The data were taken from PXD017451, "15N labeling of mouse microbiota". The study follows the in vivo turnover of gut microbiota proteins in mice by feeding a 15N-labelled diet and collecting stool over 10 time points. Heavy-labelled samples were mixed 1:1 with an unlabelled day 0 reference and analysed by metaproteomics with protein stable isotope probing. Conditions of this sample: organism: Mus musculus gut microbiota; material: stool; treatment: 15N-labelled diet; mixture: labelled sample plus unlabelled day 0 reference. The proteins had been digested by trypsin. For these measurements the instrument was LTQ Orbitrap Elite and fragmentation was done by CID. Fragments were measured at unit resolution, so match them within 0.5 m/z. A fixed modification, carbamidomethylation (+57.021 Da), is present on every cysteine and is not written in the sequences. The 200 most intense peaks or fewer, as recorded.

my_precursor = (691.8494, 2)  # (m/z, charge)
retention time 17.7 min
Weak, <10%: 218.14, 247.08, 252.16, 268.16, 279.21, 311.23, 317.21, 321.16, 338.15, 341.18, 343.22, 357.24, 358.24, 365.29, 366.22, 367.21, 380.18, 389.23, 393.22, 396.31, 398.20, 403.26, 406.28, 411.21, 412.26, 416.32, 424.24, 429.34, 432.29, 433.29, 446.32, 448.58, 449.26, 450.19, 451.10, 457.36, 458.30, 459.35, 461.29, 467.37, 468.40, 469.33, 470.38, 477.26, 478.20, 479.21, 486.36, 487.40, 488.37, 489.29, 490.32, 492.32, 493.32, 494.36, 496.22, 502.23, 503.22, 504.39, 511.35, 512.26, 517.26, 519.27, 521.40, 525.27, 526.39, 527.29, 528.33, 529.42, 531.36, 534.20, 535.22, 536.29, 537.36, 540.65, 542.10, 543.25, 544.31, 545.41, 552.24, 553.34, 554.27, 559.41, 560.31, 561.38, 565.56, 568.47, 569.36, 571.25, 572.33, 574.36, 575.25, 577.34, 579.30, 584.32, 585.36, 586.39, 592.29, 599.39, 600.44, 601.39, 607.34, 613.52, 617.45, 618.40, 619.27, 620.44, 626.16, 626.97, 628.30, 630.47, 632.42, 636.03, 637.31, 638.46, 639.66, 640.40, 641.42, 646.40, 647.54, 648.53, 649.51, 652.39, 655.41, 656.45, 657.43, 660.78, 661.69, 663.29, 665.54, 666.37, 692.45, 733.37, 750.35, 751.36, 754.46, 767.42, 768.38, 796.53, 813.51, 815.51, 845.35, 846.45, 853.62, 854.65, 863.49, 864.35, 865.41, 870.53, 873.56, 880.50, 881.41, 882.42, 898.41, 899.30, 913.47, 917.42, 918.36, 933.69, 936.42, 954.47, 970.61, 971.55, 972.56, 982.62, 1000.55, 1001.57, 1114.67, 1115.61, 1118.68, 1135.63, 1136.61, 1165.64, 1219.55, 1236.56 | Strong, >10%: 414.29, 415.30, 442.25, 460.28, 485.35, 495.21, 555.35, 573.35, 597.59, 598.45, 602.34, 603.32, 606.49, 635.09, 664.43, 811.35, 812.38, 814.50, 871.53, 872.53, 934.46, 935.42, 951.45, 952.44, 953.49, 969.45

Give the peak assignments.
218.14 [y2+] | 317.21 [y3+] | 414.29 [y4+] | 485.35 [y5+] | 598.45 [y6+] | 814.50 [y8+] | 871.53 [y9+] | 1000.55 [y10+] | 1114.67 [y11+] | 606.49 [y12++] | 635.09 [y13++] | 512.26 [b5+] | 898.41 [b9+] | 969.45 [b10+] | 1165.64 [b12+] | 1236.56 [b13+] | 396.31 [y4-H2O+] | 467.37 [y5-H2O+] | 796.53 [y8-H2O+] | 597.59 [y12-H2O++] | 366.22 [b4-NH3+] | 495.21 [b5-NH3+] | 552.24 [b6-NH3+] | 881.41 [b9-NH3+] | 951.45 [b10-H2O+] | 952.44 [b10-NH3+] | 1219.55 [b13-NH3+] | 415.30 [y4+ isotope] | 486.36 [y5+ isotope] | 496.22 [b5-NH3+ isotope] | 599.39 [y6+ isotope] | 815.51 [y8+ isotope] | 872.53 [y9+ isotope] | 882.42 [b9-NH3+ isotope] | 899.30 [b9+ isotope] | 953.49 [b10-NH3+ isotope] | 970.61 [b10+ isotope] | 1115.61 [y11+ isotope]

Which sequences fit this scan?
{"NGPNEGESLAPVAK": "near certain"}